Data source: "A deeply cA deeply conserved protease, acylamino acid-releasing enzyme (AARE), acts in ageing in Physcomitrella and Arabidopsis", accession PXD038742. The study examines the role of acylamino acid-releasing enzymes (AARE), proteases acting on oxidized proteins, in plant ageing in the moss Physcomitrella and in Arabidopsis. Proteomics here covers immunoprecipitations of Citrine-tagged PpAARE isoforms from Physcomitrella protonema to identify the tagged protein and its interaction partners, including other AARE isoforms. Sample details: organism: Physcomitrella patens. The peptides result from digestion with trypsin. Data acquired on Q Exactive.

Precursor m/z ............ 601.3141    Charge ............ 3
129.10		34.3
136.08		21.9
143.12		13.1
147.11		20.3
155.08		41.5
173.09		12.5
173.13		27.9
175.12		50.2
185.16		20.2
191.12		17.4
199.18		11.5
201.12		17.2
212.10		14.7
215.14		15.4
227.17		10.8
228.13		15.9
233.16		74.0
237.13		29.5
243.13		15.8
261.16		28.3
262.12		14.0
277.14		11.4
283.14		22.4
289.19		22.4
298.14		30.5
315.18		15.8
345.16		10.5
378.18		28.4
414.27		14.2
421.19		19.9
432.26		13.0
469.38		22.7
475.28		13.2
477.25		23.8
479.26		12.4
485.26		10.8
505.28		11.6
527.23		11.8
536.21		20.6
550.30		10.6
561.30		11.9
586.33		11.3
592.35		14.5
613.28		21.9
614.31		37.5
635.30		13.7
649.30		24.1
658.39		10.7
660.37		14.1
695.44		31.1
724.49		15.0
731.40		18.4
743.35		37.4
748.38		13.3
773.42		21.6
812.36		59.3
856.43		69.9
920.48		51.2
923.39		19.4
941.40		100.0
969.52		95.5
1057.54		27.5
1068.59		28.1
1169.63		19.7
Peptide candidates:
1) ATQAFNTVILEHVAC(cam)K (99%)
Molecular formula: C79H128N22O24S
Error: +0.7 ppm
Share of listed intensity explained: 31%
Backbone bonds with an ion: 10 of 15
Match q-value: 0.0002
Neutral mass: 1800.920 Da
Residues whose order the peaks leave open: A1-T2, Q3-N6, A14-C15
Fragment matches:
| m/z | ion |
|---|---|
| 129.10 | y1-18 |
| 147.11 | y1 |
| 155.08 | b2-18 |
| 173.09 | b2 |
| 283.14 | b3-18 |
| 378.18 | y3 |
| 477.25 | y4 |
| 479.26 | internal-LEHV |
| 485.26 | y8^2+ |
| 614.31 | y5 |
| 743.35 | y6 |
| 856.43 | y7 |
| 969.52 | y8 |
| 1068.59 | y9 |
| 1169.63 | y10 |